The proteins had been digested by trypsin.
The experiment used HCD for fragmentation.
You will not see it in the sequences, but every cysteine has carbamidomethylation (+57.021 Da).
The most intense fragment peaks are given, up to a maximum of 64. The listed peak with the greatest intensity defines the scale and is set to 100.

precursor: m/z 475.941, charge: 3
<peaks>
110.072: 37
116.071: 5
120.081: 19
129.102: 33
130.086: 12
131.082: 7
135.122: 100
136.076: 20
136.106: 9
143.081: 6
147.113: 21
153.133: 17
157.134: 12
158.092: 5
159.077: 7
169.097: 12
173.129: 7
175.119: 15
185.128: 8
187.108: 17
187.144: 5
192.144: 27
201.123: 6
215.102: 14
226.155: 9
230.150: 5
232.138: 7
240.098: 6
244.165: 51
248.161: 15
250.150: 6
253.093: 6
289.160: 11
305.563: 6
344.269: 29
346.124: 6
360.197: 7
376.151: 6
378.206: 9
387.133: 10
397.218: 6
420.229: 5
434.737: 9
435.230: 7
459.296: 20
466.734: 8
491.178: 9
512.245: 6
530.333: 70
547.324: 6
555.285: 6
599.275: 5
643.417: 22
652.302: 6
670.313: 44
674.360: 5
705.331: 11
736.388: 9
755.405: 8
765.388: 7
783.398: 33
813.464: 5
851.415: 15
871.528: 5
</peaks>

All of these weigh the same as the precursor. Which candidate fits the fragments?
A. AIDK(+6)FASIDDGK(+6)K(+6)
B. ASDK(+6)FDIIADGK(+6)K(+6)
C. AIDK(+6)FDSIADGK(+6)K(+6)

B = ASDK(+6)FDIIADGK(+6)K(+6).

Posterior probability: 0.99
Ion assignments: y1 +K(+6) = 153.13, y3 +GK(+6) = 344.27, y4 +D = 459.30, y4²⁺ = 230.15, y5 +A = 530.33, y6 +I = 643.42, y8 +DI = 871.53, b2 +AS = 159.08, b5 +DK(+6)F = 555.29, b6 +D = 670.31, b7 +I = 783.40, y1-H2O = 135.12, y1-NH3 = 136.11, b6-H2O = 652.30, b7-H2O = 765.39, a2 = 131.08, a7 = 755.41, int ADGK(+6) = 378.21, int DK(+6)F = 397.22, int DK(+6)FD = 512.25, imm. F = 120.08